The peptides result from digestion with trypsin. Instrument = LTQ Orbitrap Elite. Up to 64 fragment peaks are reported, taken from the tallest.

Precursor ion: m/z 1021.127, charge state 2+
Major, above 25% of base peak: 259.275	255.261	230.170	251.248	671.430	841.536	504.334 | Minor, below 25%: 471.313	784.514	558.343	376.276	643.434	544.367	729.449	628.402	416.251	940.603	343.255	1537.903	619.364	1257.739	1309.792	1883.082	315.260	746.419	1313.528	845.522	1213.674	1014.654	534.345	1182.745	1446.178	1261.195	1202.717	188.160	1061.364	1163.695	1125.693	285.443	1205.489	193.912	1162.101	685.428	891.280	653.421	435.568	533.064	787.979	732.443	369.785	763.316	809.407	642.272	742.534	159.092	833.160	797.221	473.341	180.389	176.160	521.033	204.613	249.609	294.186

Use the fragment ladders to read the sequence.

Precursor (2+) at m/z 1021.127: neutral mass 2040.239 Da.

y-ion ladder, read starting at the C-terminus, from H2O plus a proton (19.018):
y1 376.276: +357.258 = K(+229.16)
y2 504.334: +128.058 = Q
y3 619.364: +115.030 = D
y4 732.443: +113.079 = L/I
y5 845.522: +113.079 = L/I
y ion 1257.739: +412.217 = a stretch that the mass alone does not identify
Intact peptide (MH+) less the final y ion: 783.51 = a stretch that the mass alone does not identify

The b ions, taken from the N-terminus, build up from a proton (1.007):
b1 343.255: +342.248 = L/I with the terminal +229.16
b2 471.313: +128.058 = Q
b3 558.343: +87.030 = S
b4 671.430: +113.087 = L/I
b5 784.514: +113.084 = L/I
b6 841.536: +57.022 = G
b7 940.603: +99.067 = V
b9 1125.693: +185.090 = a gap that could be A + N, or G + Q

The complement of y 845.522 lies 71.04 from b 1125.693: A

From these steps alone: (tmt)-LQSLLGV[185.090 Da]ALLDQK(tmt). Any L could be I.

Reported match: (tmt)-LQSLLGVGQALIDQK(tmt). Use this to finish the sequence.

185.090 Da is GQ, whose residues add up to 185.080.
The peptide's calculated mass is 2040.235 Da.

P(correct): 99%
What each peak is: [(230.170, "whole tag"), (671.430, "b4"), (841.536, "b6"), (504.334, "y2"), (471.313, "b2"), (784.514, "b5"), (558.343, "b3"), (376.276, "y1"), (643.434, "a4"), (940.603, "b7"), (343.255, "b1"), (1537.903, "b13"), (619.364, "y3"), (1257.739, "y10"), (1309.792, "b11"), (315.260, "a1"), (845.522, "y5"), (1125.693, "b9"), (653.421, "b4-18"), (732.443, "y4")]